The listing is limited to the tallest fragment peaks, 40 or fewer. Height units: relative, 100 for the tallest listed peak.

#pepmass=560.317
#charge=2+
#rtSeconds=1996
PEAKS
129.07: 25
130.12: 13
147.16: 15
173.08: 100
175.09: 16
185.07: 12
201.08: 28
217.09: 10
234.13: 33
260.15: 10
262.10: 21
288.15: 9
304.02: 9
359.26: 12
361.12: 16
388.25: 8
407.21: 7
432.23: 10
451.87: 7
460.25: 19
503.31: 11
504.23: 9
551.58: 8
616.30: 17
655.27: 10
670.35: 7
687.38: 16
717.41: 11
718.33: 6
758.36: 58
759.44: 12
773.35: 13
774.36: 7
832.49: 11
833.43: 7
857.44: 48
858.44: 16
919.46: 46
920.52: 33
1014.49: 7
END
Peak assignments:
- y1, 147.16
- y3, 388.25
- y4, 503.31
- y5, 616.30
- y6, 717.41
- y6^2, 359.26
- y7, 832.49
- y8, 919.46
- y8^2, 460.25
- b2, 201.08
- b3, 288.15
- b5, 504.23
- y1-H2O, 129.07
- y9-H2O, 1014.49
- a2, 173.08
- y2 or a3, 260.15
- parent-H2O^2, 551.58
- y6 13C, 718.33
- y7 13C, 833.43
- y8 13C, 920.52
Top candidate: SLSDTIDKLK [high, 99%]
Chemical formula: C48H86N12O18; Backbone bonds with an ion: 7 of 9; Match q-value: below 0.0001; Measured neutral mass: 1118.619 Da; Order taken from the database: S1-L2, K8-L9

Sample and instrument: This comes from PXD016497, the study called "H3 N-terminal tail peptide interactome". Material from Xenopus laevis was analysed. Conditions of this sample: material: egg extract; extract: biotinylated H3.3 N-terminal tail peptide pull-down, streptavidin beads. Enzyme used for proteolysis: trypsin. Which instrument and fragmentation? Orbitrap Fusion and HCD. Fragments were measured at unit resolution, so match them within 0.5 m/z.